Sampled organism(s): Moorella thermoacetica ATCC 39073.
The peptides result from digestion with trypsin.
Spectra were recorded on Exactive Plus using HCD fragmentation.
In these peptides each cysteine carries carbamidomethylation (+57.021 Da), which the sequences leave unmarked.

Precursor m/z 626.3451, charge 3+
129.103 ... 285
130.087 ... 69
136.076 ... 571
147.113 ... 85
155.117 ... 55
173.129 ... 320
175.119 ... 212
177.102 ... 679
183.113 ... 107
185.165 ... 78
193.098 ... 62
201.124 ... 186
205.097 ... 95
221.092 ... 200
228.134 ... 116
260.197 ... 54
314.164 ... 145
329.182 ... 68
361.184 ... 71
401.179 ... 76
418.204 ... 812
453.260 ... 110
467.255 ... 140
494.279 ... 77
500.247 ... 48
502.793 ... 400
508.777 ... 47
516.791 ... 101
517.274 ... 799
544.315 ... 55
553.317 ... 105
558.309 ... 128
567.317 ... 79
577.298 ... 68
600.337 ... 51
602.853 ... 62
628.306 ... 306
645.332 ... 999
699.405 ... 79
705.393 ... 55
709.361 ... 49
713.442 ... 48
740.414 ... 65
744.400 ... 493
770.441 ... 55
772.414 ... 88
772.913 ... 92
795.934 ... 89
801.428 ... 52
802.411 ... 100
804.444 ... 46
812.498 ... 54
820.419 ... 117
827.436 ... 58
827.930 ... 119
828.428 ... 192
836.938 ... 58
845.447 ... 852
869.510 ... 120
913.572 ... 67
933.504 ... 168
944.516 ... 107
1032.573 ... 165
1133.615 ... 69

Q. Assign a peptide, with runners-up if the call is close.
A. YGLKDKDLVTVQVGGER 0.99

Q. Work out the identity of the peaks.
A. 645.332 (y6) | 845.447 (y8) | 418.204 (y4) | 517.274 (y5) | 136.076 (imm. Y) | 744.400 (y7) | 173.129 (int. VT-28) | 628.306 (y6-17) | 175.119 (y1) | 221.092 (b2) | 828.428 (y8-17) | 201.124 (int. VT) | 933.504 (b8) | 1032.573 (b9) | 314.164 (y6-18^2) | 467.255 (b8^2) | 558.309 (b10-18^2) | 820.419 (b7) | 228.134 (int. VQ) | 944.516 (y9) | 183.113 (int. VT-18) | 516.791 (b9^2) | 802.411 (b7-18) | 567.317 (b10^2) | 401.179 (y4-17) | 361.184 (y3) | 1133.615 (b10) | 577.298 (b5) | 329.182 (int. TVQ) | 193.098 (a2) | 827.436 (y8-18) | 705.393 (b6) | 500.247 (y5-17)

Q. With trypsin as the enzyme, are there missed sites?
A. Missed cleavages: 2; C-terminal to K4 and K6.

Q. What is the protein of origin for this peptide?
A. Phosphate propanoyltransferase (Moth_1181, Q2RJ94), residues 136 to 152.